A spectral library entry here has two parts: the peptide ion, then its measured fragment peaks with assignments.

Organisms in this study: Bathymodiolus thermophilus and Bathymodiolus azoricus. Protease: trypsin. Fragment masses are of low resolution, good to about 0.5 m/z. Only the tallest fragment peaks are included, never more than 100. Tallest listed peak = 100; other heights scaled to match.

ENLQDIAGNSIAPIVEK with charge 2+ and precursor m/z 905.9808
```text
375.22 <19> y3
565.30 <6>
567.40 <9> y5-H2O
582.35 <21> b5-H2O
583.26 <9>
585.40 <100> y5
586.40 <34> y5 13C
656.44 <67> y6
657.42 <32> y6 13C
678.19 <6>
685.59 <9>
695.41 <25> b6-H2O
696.36 <23>
697.55 <9>
713.49 <15> b6
714.43 <10>
719.21 <8>
728.13 <10> y14 2+
747.71 <8>
752.71 <7>
766.44 <7> b7-H2O
767.59 <22>
769.58 <16> y7
770.79 <7>
784.57 <25> y15 2+ or b7
785.62 <10>
824.28 <15>
830.49 <9>
834.36 <6>
840.53 <8>
842.61 <11>
855.56 <15>
856.65 <58> y8
857.58 <15> y8 13C
862.48 <7>
879.73 <9>
884.20 <13>
888.39 <30>
889.16 <14>
893.17 <7>
894.65 <7>
896.83 <18>
897.56 <24>
920.62 <7>
927.63 <9>
938.60 <10>
939.66 <8>
954.70 <7>
955.66 <14>
956.54 <16>
970.57 <19> y9
971.57 <10> y9 13C
1005.27 <7>
1006.53 <13>
1007.62 <9>
1009.50 <8>
1010.61 <7>
1023.59 <13>
1024.47 <18> b10-H2O
1025.52 <8>
1026.73 <9>
1027.60 <63> y10
1028.65 <28> y10 13C
1029.61 <11>
1042.45 <17> b10
1080.82 <10>
1081.68 <13>
1098.64 <93> y11
1099.66 <57> y11 13C
1100.70 <13>
1120.63 <9>
1122.73 <12>
1123.61 <9>
1128.76 <10>
1129.83 <12>
1137.57 <11> b11-H2O
1138.57 <15> b11-NH3
1155.73 <15> b11
1156.64 <14> b11 13C
1174.11 <7>
1208.72 <10> b12-H2O
1209.60 <35> b12-NH3
1210.68 <10> b12-NH3 13C
1211.63 <18> y12
1212.69 <14> y12 13C
1226.68 <40> b12
1227.74 <20> b12 13C
1228.77 <15>
1236.87 <11>
1237.58 <7>
1244.84 <9>
1245.77 <9>
1326.81 <16> y13
1327.83 <10> y13 13C
1436.87 <18> b14
1437.76 <8>
1438.77 <7>
1536.00 <10>
1536.94 <8>
1665.05 <9>
```
Assignment confidence: 0.99

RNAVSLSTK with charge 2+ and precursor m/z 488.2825
```text
147.13 <3> y1
158.13 <3>
159.32 <5>
167.17 <3>
230.30 <3>
232.29 <6>
248.20 <16> y2
282.32 <5>
287.37 <6>
289.39 <4>
305.30 <4>
315.40 <3>
317.48 <3>
320.88 <7>
322.34 <4>
324.35 <6>
333.42 <6>
335.24 <10> y3
335.94 <3>
341.47 <8>
344.74 <4>
347.36 <3>
355.98 <6>
365.06 <6>
371.86 <3>
372.51 <5>
375.39 <5>
376.39 <3>
383.41 <3>
388.33 <3>
391.46 <7>
395.66 <8>
397.21 <4>
400.77 <11>
405.31 <4>
406.41 <9>
407.75 <3>
409.40 <4>
413.45 <5>
415.42 <3>
418.52 <7>
421.71 <6>
425.20 <4>
429.62 <8>
435.21 <4>
436.79 <12>
440.46 <6>
441.39 <4>
444.28 <3>
446.68 <5>
448.21 <7>
452.36 <9>
454.18 <7>
455.28 <6>
456.89 <22>
459.23 <4>
460.30 <5>
461.44 <7>
464.99 <7>
466.24 <13>
468.02 <4>
470.42 <30>
471.34 <34>
472.38 <26>
473.46 <4>
478.70 <22>
479.53 <100> precursor-H2O 2+
480.33 <21>
481.75 <3>
519.33 <5>
527.16 <6>
528.44 <8>
529.52 <4>
533.24 <4>
535.35 <7> y5
556.07 <4>
558.29 <5>
576.44 <7>
613.51 <8>
623.84 <4>
641.43 <27> b6
642.51 <11> b6 13C
674.41 <4>
690.46 <12>
691.46 <5>
705.56 <5> y7
710.52 <5> b7-H2O
711.59 <5>
728.57 <20> b7
730.65 <5>
782.53 <3>
785.57 <7>
801.57 <10> y8-H2O or a8
811.55 <7> b8-H2O
812.41 <6>
819.51 <4> y8
829.56 <35> b8
830.56 <17> b8 13C
847.50 <8>
848.47 <8>
```
Assignment confidence: 0.99

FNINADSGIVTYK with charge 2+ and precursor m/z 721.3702
```text
245.16 <10> b2-NH3
262.16 <38> b2
310.23 <15> y2
330.33 <8>
375.35 <20> b3 or y7-H2O 2+
376.32 <9>
386.31 <10>
387.33 <11>
404.37 <8>
411.30 <38> y3
412.42 <8> y3 13C
472.21 <10> b4-NH3
489.29 <13> b4
510.25 <46> y4
511.25 <8> y4 13C
517.36 <14>
518.34 <7>
543.31 <13> b5-NH3
560.30 <23> b5
561.39 <8> b5 13C
563.83 <6>
582.20 <12>
590.98 <32> y11 2+
608.18 <9>
617.82 <10>
630.48 <8>
647.54 <7>
648.75 <39>
649.40 <12>
658.39 <11> b6-NH3
664.99 <10>
671.35 <16>
675.30 <17> b6
676.35 <9> b6 13C
680.39 <30> y6
681.44 <10> y6 13C
686.60 <6>
694.06 <12>
695.16 <9>
699.86 <7>
703.18 <14>
704.15 <30>
709.61 <23>
712.08 <56> precursor-H2O 2+
712.93 <59>
744.55 <10>
745.46 <8>
757.43 <7>
762.38 <7> b7
766.61 <6>
767.48 <33> y7
768.42 <15> y7 13C
784.48 <9>
801.00 <7>
801.71 <7>
822.57 <7>
830.64 <7>
831.68 <9>
838.28 <15>
850.40 <8>
855.26 <10>
872.25 <7>
873.48 <19>
882.48 <87> y8
883.46 <22> y8 13C
888.37 <13>
904.61 <7>
915.52 <19> b9-NH3
923.42 <11>
932.50 <17> b9
933.51 <8> b9 13C
943.60 <10>
953.50 <58> y9
954.53 <19> y9 13C
958.50 <10>
961.41 <10>
972.58 <9>
980.57 <8>
1013.50 <7> b10-H2O
1014.55 <16> b10-NH3
1018.48 <9>
1019.47 <9>
1031.50 <18> b10
1037.40 <10>
1041.55 <7>
1043.74 <6>
1044.50 <8>
1045.53 <8>
1067.59 <100> y10
1068.57 <51> y10 13C
1115.55 <9> b11-NH3
1132.64 <9> b11
1163.56 <8> y11-NH3
1167.54 <6>
1180.58 <59> y11
1181.53 <26> y11 13C
1215.70 <9>
1295.58 <8> b12
1296.61 <7> b12 13C
1305.53 <6>
```
Assignment confidence: 0.99

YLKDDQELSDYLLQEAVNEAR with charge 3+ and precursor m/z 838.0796
```text
246.29 <11> y2
375.31 <19> y3
489.20 <86> y4
490.30 <23> y4 13C
515.40 <12> y9 2+
588.27 <78> y5
589.36 <24> y5 13C
599.30 <11>
643.40 <13>
659.40 <100> y6
660.44 <28> y6 13C
671.74 <14>
678.07 <13>
686.00 <21> b11 2+
717.31 <14>
718.09 <12>
729.29 <12>
733.33 <17>
733.97 <20>
742.16 <47> b12 2+
742.91 <23>
750.41 <12>
753.59 <13>
754.77 <12>
763.26 <17>
770.41 <12> y7-H2O
771.46 <27>
776.73 <14>
785.30 <19>
788.46 <83> y7
789.61 <62>
790.49 <24>
799.21 <40> b13 2+
804.70 <15>
806.68 <12>
807.71 <13>
811.69 <14>
818.14 <14>
820.44 <29>
821.50 <12>
824.55 <12>
826.28 <49>
827.05 <45>
828.75 <29>
829.71 <12>
862.86 <28>
863.63 <17>
871.15 <18>
890.29 <18>
892.39 <19> b7
895.44 <11>
898.41 <14>
899.50 <19> y8-NH3
916.45 <100> y8
917.51 <33> y8 13C
918.51 <16>
919.54 <13>
927.62 <47> b15 2+
928.54 <31>
954.06 <30> b16-H2O 2+
954.99 <22>
963.22 <61> b16 2+
964.04 <21>
973.92 <14>
980.71 <12>
996.33 <14>
999.05 <13>
1003.57 <58> b17-H2O 2+
1004.54 <29>
1005.54 <40> b8
1006.48 <14> b8 13C
1012.66 <92> b17 2+
1013.52 <43>
1020.30 <18>
1029.60 <47> y9
1030.51 <19> y9 13C
1060.60 <15> b18-H2O 2+
1069.36 <32> b18 2+
1070.37 <49>
1071.20 <17>
1078.06 <28>
1079.48 <12>
1080.46 <11>
1092.48 <13> b9
1093.50 <13>
1098.52 <17>
1120.14 <16>
1125.64 <25>
1133.90 <40> b19 2+
1134.76 <43>
1142.63 <21> y10
1154.68 <13>
1161.04 <18>
1170.04 <53> b20 2+
1170.96 <12>
1370.65 <15> b11
1483.66 <16> b12
1484.57 <12> b12 13C
1596.78 <12> b13
1597.90 <12> b13 13C
```
Assignment confidence: 0.99